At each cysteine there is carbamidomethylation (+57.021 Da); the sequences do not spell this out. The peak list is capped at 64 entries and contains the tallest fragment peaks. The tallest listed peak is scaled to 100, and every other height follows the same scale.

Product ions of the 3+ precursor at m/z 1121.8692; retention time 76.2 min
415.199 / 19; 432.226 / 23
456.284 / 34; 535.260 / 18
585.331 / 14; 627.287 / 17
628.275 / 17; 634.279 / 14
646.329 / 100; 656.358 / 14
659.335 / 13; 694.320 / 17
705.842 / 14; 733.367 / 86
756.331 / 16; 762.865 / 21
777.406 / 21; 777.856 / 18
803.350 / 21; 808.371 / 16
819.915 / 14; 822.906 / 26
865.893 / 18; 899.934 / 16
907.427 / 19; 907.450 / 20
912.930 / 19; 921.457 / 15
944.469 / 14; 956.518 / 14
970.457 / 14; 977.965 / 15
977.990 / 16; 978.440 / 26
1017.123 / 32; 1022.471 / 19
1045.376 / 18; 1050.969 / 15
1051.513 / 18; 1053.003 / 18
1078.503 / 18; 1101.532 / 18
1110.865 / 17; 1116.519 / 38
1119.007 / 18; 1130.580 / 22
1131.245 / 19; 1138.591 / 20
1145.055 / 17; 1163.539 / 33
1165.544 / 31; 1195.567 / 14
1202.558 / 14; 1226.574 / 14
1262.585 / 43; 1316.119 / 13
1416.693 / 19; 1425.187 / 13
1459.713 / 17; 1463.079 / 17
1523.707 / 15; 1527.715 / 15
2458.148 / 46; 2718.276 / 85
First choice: VMNTAQYVDYEKDLVAGGFVSDDISNWQAK (probable)
PTMs: none
Formula: C149H223N37O50S
Calculated monoisotopic mass: 3362.5765 Da
Error: +2.7 ppm
From protein: SusC-like TonB-dependent receptor (Fjoh_3945, A5FCW4)
Protein's organism: Flavobacterium johnsoniae
Precursor neutral mass: 3362.586 Da
Stretches of unproven order: V1-T4, A5-Y7, Y10-A16, S21-I24, N26-K30
Assigned peaks:
415.199 / 19 <internal NTAQ>; 432.226 / 23 <?>
456.284 / 34 <internal KDLV>; 535.260 / 18 <?>
585.331 / 14 <?>; 627.287 / 17 <b6-H2O+>
628.275 / 17 <b6-NH3+>; 634.279 / 14 <?>
646.329 / 100 <y5+>; 656.358 / 14 <?>
659.335 / 13 <?>; 694.320 / 17 <?>
705.842 / 14 <?>; 733.367 / 86 <y6+>
756.331 / 16 <?>; 762.865 / 21 <?>
777.406 / 21 <?>; 777.856 / 18 <?>
803.350 / 21 <?>; 808.371 / 16 <b7+>
819.915 / 14 <?>; 822.906 / 26 <?>
865.893 / 18 <?>; 899.934 / 16 <?>
907.427 / 19 <b8+>; 907.450 / 20 <?>
912.930 / 19 <?>; 921.457 / 15 <?>
944.469 / 14 <y8-NH3+>; 956.518 / 14 <?>
970.457 / 14 <?>; 977.965 / 15 <b18++>
977.990 / 16 <?>; 978.440 / 26 <?>
1017.123 / 32 <?>; 1022.471 / 19 <b9+>
1045.376 / 18 <?>; 1050.969 / 15 <?>
1051.513 / 18 <b19++>; 1053.003 / 18 <?>
1078.503 / 18 <?>; 1101.532 / 18 <?>
1110.865 / 17 <?>; 1116.519 / 38 <?>
1119.007 / 18 <?>; 1130.580 / 22 <?>
1131.245 / 19 <?>; 1138.591 / 20 <?>
1145.055 / 17 <?>; 1163.539 / 33 <y10+>
1165.544 / 31 <?>; 1195.567 / 14 <?>
1202.558 / 14 <?>; 1226.574 / 14 <?>
1262.585 / 43 <y11+>; 1316.119 / 13 <b24++>
1416.693 / 19 <?>; 1425.187 / 13 <?>
1459.713 / 17 <y26++>; 1463.079 / 17 <?>
1523.707 / 15 <y14+>; 1527.715 / 15 <?>
2458.148 / 46 <?>; 2718.276 / 85 <b25+>

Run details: Sample from Flavobacterium johnsoniae. The sample: medium: CYE medium. Protease for the digest: trypsin. Measured on timsTOF Pro.